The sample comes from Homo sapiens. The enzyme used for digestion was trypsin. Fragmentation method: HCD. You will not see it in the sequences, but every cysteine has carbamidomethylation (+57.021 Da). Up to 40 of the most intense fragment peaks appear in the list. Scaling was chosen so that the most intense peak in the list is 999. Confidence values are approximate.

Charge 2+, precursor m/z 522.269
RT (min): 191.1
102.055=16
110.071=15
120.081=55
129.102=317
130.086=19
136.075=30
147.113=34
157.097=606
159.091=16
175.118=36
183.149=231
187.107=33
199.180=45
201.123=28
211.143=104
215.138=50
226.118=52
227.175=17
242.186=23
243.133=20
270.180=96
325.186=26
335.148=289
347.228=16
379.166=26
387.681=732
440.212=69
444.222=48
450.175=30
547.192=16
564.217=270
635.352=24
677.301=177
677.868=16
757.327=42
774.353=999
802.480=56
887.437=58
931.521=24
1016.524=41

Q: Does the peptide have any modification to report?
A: Yes, record carbamylation on the N-terminus.

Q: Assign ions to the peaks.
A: {"y1": 175.118, "y2": 335.148, "y3": 450.175, "y4": 564.217, "y5": 677.301, "y6": 774.353, "y6^2": 387.681, "y7": 887.437, "y7^2": 444.222, "b1": 157.097, "b2": 270.180, "y4-NH3": 547.192, "y6-NH3": 757.327, "y6-NH3^2": 379.166, "a1": 129.102, "a2": 242.186, "int LP-CO": 183.149, "int LP": 211.143, "int PLN": 325.186, "int PLND": 440.212}

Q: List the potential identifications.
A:
- [Carbamyl]-LLPLNDCR | secure, 99%

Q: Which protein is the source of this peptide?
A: Cofilin-2 (CFL2, Q9Y281), residues 74 to 81.

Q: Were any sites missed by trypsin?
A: The peptide contains none.